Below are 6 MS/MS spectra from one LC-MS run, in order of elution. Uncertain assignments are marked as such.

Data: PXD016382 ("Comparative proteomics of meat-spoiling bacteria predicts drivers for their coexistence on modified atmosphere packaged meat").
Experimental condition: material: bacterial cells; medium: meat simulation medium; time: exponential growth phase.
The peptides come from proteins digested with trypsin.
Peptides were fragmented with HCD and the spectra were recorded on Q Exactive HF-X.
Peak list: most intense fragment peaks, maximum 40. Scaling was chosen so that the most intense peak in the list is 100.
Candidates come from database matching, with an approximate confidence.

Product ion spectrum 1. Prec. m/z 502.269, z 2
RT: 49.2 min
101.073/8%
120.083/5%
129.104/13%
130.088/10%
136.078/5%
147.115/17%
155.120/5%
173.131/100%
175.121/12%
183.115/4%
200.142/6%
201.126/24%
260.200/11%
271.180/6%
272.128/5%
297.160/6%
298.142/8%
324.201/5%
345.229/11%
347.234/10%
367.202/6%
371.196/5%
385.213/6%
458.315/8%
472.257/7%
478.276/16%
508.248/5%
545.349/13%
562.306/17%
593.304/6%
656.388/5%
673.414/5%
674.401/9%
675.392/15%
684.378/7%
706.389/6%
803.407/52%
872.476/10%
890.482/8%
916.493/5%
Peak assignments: y1-H2O at 129.104, y1-NH3 at 130.088, y1 at 147.115, a2 at 173.131, b2-H2O at 183.115, b2 at 201.126, y2 at 260.200, b3 at 298.142, y3 at 347.234, y4 at 478.276, b5-H2O at 508.248, y5 at 593.304, y6 at 706.389, y7 at 803.407, y8 at 916.493
Potential peptides: {"SLN[-17.0265]IDMSLK": "90%"}
PTMs: ammonia loss on N3; Molecular formula: C43H74N10O15S; Explained intensity: 60%; Bond coverage: 8 of 8; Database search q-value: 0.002

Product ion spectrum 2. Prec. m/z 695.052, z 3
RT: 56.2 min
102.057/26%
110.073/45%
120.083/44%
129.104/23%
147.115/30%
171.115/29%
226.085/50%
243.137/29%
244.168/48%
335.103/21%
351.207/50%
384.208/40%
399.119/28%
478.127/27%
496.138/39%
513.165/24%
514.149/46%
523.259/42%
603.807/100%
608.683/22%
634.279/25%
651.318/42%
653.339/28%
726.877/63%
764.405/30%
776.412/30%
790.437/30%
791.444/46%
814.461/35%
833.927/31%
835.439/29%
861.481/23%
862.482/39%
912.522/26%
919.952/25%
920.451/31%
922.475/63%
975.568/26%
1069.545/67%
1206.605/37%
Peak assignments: y1 at 147.115, y2 at 244.168, y14++ at 814.461, y16++ at 912.522
Potential peptides: {"SGNPVTEVSEIIKQDQIPK as its M+1 isotope": "60%"}

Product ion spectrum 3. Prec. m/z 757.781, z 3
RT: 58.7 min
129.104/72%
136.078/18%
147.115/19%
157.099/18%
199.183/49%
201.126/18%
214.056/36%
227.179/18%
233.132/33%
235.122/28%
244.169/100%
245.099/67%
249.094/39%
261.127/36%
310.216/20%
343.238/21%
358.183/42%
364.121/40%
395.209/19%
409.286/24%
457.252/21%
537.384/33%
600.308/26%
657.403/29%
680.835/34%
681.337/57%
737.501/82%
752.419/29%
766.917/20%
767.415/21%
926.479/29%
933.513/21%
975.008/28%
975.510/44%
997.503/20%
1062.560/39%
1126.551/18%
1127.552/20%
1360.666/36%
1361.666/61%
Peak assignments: y1-H2O at 129.104, imm. Y at 136.078, y1 at 147.115, b2 at 201.126, y2 at 244.169, int PVL at 310.216, y3 at 343.238, int PM[+15.9949]L at 358.183, int PVLV at 409.286, int LVPM[+15.9949] at 457.252, b7 at 737.501, y13++ at 766.917, y13++ M+1 at 767.415, y8 at 933.513, y9 at 1062.560
Potential peptides: {"SLKPVLVPM[+15.9949]LIEANEIYVPK as its M+2 isotope": "90%"}
PTMs: oxidation on M9; Molecular formula: C106H177N23O29S; Explained intensity: 39%; Bond coverage: 7 of 19; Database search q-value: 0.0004

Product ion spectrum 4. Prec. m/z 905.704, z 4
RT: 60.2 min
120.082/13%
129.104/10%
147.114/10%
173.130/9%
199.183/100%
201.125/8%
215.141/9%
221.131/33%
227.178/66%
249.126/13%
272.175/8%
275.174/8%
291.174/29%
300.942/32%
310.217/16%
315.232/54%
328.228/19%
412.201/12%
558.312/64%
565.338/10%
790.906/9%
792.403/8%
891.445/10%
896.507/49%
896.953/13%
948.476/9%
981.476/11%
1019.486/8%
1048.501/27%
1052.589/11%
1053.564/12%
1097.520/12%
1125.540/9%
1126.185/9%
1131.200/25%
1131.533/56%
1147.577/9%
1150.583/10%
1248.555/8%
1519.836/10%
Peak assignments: imm. F at 120.082, y1-H2O at 129.104, y1 at 147.114, int IS-CO at 173.130, a2 at 199.183, int IS at 201.125, int LT at 215.141, int TF-CO at 221.131, b2 at 227.178, int TF at 249.126, y2 at 275.174, b3-H2O at 310.217, b3 at 328.228, int PWQ at 412.201, y4 at 558.312, y16++ at 891.445, y8 at 896.507, y26+++ at 1019.486, y27+++ at 1048.501, y10 at 1052.589, y28+++ at 1097.520, y29+++ at 1131.200, y29+++ M+1 at 1131.533
Potential peptides: {"ILTFSDFDDQHYQLISDEFNHGVPAGIPWQK as its M+2 isotope": "45%", "ILTFSDFDDQHYQLISDEFN[+0.9840]HGVPAGIPWQK as its M+1 isotope": "40%"}
Deamidation and a 13C precursor both add about 1 Da.

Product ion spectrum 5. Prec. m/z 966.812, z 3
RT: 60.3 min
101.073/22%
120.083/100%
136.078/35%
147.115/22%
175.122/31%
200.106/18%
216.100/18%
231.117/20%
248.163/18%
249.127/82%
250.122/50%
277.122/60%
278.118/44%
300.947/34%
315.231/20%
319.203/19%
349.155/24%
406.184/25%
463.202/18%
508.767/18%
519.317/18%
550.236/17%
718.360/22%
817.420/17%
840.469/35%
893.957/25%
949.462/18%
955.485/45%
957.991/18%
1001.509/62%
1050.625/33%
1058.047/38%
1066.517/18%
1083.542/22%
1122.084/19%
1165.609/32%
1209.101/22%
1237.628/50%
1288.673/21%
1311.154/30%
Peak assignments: imm. Q at 101.073, imm. F at 120.083, y1 at 175.122, int SQ at 216.100, a2 at 249.127, b2 at 277.122, y5-NH3++ at 319.203, b3-H2O at 406.184, b4-H2O at 463.202, b5-H2O at 550.236, y7 at 840.469, y15++ at 893.957, y16-NH3++ at 949.462, y16++ at 957.991, y17++ at 1001.509, y9 at 1050.625, y18++ at 1058.047, y19++ at 1122.084, y20++ at 1165.609, y21++ at 1209.101, y22++ at 1237.628, y23++ at 1311.154
Potential peptides: {"EFFGSSQLSQFMDQTNPLGELTHKR as its M+1 isotope": "90%"}
PTMs: none; Molecular formula: C127H193N35O41S; Explained intensity: 62%; Bond coverage: 12 of 24; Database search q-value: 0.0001

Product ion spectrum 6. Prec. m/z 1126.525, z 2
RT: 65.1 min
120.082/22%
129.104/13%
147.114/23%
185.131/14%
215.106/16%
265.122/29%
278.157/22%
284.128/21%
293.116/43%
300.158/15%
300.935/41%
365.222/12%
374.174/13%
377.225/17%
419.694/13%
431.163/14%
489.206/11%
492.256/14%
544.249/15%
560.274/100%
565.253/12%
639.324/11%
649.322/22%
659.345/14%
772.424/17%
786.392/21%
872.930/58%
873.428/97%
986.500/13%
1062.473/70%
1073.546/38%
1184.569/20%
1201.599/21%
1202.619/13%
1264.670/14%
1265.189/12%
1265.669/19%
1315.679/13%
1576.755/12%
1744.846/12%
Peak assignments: imm. F at 120.082, y1-H2O at 129.104, y1 at 147.114, int VD at 215.106, a2 at 265.122, y2 at 278.157, int DPA at 284.128, b2 at 293.116, b3-H2O at 374.174, y3 at 377.225, int PADM[+15.9949] at 431.163, b4-H2O at 489.206, y4 at 492.256, int PADM[+15.9949]I at 544.249, y5 at 639.324, y6 at 786.392, y15++ at 872.930, y7 at 873.428, y9 at 1073.546, y10-NH3 at 1184.569, y10 at 1201.599, y13 at 1576.755, y15 at 1744.846
Potential peptides: {"EYVDPADM[+15.9949]IQSLSFFDVMK as its M+1 isotope": "90%"}
PTMs: oxidation on M8; Molecular formula: C101H151N21O33S2; Explained intensity: 58%; Bond coverage: 12 of 18; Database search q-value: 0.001